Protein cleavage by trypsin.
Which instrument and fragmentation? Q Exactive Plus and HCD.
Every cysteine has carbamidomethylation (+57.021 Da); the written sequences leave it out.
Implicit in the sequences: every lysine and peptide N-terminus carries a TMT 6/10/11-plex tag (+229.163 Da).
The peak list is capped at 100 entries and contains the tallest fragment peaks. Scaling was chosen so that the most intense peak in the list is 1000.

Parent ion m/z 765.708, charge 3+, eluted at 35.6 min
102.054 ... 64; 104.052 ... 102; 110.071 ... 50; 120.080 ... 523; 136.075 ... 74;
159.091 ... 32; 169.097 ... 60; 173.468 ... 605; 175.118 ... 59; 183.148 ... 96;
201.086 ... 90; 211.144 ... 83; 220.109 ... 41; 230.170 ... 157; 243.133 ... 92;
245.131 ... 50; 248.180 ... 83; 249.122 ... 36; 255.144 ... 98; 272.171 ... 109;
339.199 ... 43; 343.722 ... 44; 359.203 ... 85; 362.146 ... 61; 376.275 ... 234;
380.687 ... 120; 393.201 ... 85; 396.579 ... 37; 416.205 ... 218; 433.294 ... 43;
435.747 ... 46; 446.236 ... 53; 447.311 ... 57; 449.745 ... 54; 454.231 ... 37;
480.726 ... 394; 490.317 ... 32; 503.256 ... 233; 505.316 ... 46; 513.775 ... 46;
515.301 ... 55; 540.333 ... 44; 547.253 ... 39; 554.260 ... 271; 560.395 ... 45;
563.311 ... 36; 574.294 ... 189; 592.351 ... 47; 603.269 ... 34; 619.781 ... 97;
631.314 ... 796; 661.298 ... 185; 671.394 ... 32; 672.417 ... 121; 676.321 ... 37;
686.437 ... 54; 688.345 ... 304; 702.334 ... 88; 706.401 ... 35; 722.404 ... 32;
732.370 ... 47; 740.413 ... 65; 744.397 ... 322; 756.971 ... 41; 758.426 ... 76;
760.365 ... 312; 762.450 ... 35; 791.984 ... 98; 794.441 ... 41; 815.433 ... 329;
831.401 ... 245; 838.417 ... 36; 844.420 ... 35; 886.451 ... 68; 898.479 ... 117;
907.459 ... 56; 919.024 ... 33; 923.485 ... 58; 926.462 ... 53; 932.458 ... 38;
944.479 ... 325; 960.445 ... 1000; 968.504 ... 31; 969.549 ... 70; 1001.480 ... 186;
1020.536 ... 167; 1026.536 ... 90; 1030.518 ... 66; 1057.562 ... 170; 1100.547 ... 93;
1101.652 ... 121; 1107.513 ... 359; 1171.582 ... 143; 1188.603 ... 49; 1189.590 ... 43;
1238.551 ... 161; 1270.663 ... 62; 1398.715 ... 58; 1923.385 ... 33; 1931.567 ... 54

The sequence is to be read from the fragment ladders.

The precursor has m/z 765.708 and charge 3+, which gives a neutral mass of 2294.102 Da.

Take water plus a proton (19.018) as the start and read the y series from the C-terminus:
y1 175.118: +156.100 = R
y2 272.171: +97.053 = P
y3 359.203: +87.032 = S
y4 446.236: +87.033 = S
y5 503.256: +57.020 = G
y6 574.294: +71.038 = A
y7 631.314: +57.020 = G
y8 744.397: +113.083 = L/I
y9 815.433: +71.036 = A
y10 944.479: +129.046 = E
y11 1057.562: +113.083 = L/I
y12 1188.603: +131.041 = M
Step from the last y ion to MH+: 1106.51 = a stretch of undetermined residues

b ladder as read from the N-terminus, with a proton (1.007) as the base:
b ion 547.253: +546.246 = a stretch of undetermined residues
b ion 661.298: +114.045 = N
b ion 760.365: +99.067 = V
b ion 831.401: +71.036 = A
b ion 960.445: +129.044 = E
b ion 1107.513: +147.068 = F
b ion 1238.551: +131.038 = M

Sequence with mass gaps: <gap 546.246>NVAEFMLEALGAGSSPR. L = Leu or Ile.

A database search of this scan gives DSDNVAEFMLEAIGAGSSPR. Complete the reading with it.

[TMT6plex]-DSD weighs 546.249, for the gap of 546.246.
The peptide's calculated mass is 2294.105 Da.

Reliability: 99%
Fragment annotation: 175.12 = y1, 272.17 = y2, 359.20 = y3, 446.24 = y4, 503.26 = y5, 574.29 = y6, 631.31 = y7, 744.40 = y8, 815.43 = y9, 944.48 = y10, 1057.56 = y11, 1188.60 = y12, 547.25 = b3, 661.30 = b4, 760.37 = b5, 831.40 = b6, 960.45 = b7, 1107.51 = b8, 1238.55 = b9, 255.14 = y2-NH3, 926.46 = y10-H2O, 1171.58 = y12-NH3, 732.37 = a5, 201.09 = AE internal, 243.13 = LE internal, 245.13 = ML internal, 102.05 = immonium E, 104.05 = immonium M, 120.08 = immonium F, 230.17 = intact tag